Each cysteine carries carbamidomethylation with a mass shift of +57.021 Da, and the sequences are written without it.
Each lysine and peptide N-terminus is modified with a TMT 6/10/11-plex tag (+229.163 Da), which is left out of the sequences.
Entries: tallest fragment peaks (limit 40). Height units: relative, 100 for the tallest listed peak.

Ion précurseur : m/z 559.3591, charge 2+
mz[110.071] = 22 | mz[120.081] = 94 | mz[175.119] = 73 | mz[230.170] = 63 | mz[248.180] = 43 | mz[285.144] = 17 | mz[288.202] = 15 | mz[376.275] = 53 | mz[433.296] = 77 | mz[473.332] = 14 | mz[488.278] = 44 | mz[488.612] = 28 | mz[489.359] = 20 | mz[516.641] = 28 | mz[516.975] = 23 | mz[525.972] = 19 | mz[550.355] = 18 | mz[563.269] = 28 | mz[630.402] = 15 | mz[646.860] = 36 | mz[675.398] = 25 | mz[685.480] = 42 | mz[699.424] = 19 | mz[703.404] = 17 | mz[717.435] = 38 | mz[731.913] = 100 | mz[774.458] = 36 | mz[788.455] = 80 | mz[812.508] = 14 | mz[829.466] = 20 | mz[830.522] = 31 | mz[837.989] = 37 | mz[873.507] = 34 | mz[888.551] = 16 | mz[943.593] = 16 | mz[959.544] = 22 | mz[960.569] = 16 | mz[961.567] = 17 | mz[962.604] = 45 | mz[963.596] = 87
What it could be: {"SLTVSLIR": 0.99}
Monoisotopic mass: 1116.7069 Da
Mass error: -3.0 ppm
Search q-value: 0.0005
From protein: Calcium-transporting ATPase (CTHT_0049840, G0SBD2)
Precursor neutral mass: 1116.704 Da
Peak annotations: 175.119: y1 | 230.170: cleaved tag | 288.202: y2 | 550.355: prec-H2O++ | 630.402: b4 | 699.424: b5-H2O | 717.435: b5 | 812.508: b6-H2O | 830.522: b6 | 943.593: b7

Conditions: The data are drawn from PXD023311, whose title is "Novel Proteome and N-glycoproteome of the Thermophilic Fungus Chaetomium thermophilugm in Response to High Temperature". Sample from Thermochaetoides thermophila. The sample: strain: CGMCC 3.17990; material: mycelium; medium: CCM medium; time: 3 days growth; temperature: 30, 50 and 55 °C mixed in one TMT set; fraction: 16. Protease for the digest: trypsin. The instrument was Q Exactive Plus, and the fragmentation method was HCD.